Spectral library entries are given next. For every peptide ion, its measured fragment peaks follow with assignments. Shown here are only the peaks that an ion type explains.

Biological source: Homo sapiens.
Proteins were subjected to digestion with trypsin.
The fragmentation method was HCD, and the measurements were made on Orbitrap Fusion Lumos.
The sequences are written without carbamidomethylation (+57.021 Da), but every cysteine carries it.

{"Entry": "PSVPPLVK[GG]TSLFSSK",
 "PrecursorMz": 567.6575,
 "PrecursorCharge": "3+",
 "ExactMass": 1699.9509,
 "mass": [167.081, 185.091, 234.144, 266.150, 284.161, 308.197, 321.177, 381.215, 407.264, 468.247, 478.262, 506.278, 555.818, 563.355, 591.348, 660.885, 662.429, 668.364, 690.417, 700.399, 709.409, 751.398, 769.408, 1011.546, 1320.762],
 "RelativeIntensity": [13, 33, 11, 22, 21, 20, 22, 18, 19, 19, 14, 16, 20, 12, 58, 14, 13, 37, 27, 14, 100, 18, 86, 49, 15],
 "assignment": ["b2-H2O", "b2", "y2", "b3-H2O", "b3", "int(PPL)", "y3", "b4", "int(VPPL)", "y4", "b5", "y8^2+", "y9^2+", "a6", "b6", "y11^2+", "a7", "y6", "b7", "y12-H2O^2+", "y12^2+", "y7-H2O", "y7", "y8", "y11"]}
How sure: firm